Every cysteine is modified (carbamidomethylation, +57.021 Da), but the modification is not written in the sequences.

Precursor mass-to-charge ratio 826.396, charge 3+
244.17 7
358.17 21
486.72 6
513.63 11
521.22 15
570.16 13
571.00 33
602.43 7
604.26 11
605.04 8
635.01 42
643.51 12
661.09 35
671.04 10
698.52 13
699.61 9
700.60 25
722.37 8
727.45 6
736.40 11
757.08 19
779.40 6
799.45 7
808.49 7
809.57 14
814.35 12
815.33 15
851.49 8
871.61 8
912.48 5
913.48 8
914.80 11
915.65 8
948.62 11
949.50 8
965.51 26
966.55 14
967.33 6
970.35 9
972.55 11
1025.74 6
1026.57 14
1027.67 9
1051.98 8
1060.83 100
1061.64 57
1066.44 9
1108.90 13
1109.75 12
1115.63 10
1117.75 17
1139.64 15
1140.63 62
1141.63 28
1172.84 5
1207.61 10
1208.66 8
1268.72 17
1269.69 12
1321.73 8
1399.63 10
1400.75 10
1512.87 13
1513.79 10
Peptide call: (carb)-GHFAELSQLLEMLNDSQYNPK
Estimated probability: 0.65
Measured neutral mass: 2476.166 Da
Fragment ions: 244.17: y2 | 358.17: y3 | 521.22: y4 | 635.01: b11++ | 661.09: y11-H2O++ | 698.52: b6 | 700.60: b12++ | 736.40: y6 | 757.08: b13++ | 814.35: b14++ | 851.49: y7 | 871.61: b15++ | 913.48: b8 | 914.80: b16++ | 965.51: y8 | 966.55: y8 iso1 | 1026.57: b9 | 1027.67: b9 iso1 | 1060.83: b18++ | 1117.75: b19++ | 1139.64: b10 | 1268.72: b11 | 1269.69: b11 iso1 | 1321.73: y11-NH3 | 1399.63: b12 | 1400.75: b12 iso1 | 1512.87: b13 | 1513.79: b13 iso1

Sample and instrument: Species listed for the study: Homo sapiens and Mus musculus. Experimental condition: method: CID, ion trap MS/MS peak list (MaxQuant). Digestion: trypsin. MS2 resolution: low (0.5 m/z tolerance).